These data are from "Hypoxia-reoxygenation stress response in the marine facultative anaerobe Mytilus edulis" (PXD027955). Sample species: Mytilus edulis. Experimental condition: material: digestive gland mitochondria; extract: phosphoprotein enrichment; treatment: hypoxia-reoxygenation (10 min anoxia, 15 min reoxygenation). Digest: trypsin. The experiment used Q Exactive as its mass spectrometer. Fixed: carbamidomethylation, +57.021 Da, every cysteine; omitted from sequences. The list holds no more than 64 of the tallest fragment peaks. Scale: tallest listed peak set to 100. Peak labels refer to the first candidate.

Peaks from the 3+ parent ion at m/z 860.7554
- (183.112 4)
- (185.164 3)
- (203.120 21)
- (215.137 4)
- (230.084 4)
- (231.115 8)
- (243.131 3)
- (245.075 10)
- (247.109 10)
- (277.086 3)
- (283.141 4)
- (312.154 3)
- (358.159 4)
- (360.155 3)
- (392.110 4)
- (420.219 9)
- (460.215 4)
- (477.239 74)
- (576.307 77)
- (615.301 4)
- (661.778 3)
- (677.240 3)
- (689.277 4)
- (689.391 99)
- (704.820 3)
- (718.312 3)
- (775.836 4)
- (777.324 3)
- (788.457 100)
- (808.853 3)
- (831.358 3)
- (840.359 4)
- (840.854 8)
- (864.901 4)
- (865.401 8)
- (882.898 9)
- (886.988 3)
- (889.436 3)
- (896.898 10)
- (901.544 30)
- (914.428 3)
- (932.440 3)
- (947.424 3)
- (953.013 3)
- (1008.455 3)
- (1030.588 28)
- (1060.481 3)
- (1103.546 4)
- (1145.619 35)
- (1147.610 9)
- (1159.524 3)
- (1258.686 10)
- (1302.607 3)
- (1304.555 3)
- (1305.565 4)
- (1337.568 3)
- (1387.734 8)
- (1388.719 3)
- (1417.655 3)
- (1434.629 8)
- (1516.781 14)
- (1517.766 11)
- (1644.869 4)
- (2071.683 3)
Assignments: 420.22 is y4, 477.24 is y5 +G, 576.31 is y6 +V, 689.39 is y7 +L, 788.46 is y8 +V, 901.54 is y9 +I, 1030.59 is y10 +E, 1145.62 is y11 +D, 1258.69 is y12 +I, 1387.73 is y13 +E, 1516.78 is y14 +E, 1644.87 is y15 +K, 886.99 is y16²⁺ +K, 247.11 is b2 +VM(ox), 677.24 is b6, 661.78 is b11²⁺, 718.31 is b12²⁺ +I, 775.84 is b13²⁺ +D, 840.36 is b14²⁺ +E, 896.90 is b15²⁺ +I, 460.22 is y5-NH3, 183.11 is b2-CH4SO, 312.15 is b3-CH4SO, 1304.56 is b11-H2O, 831.36 is b14-H2O²⁺, 215.14 is internal EI-CO, 243.13 is internal EI, 245.08 is internal ED, 277.09 is internal M(ox)E, 358.16 is internal EID, 392.11 is internal M(ox)ED, 840.85 is b14²⁺ 13C, 1305.57 is b11-H2O 13C
Candidate: VM(ox)EDADMKKEEIDEIVLVGGSTR
Chance of being right: 0.85
Next best: VMEDADM(ox)KKEEIDEIVLVGGSTR 0.15
Too few site-determining ions to place the modification firmly.
PTMs: oxidation on M2
Chemical formula: C107H182N28O41S2
Precursor error: -0.6 ppm
Matched intensity: 79%
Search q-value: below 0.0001
Observed mass: 2579.244 Da
Stretches of unproven order: V1-M2, E3-D6, G20-R23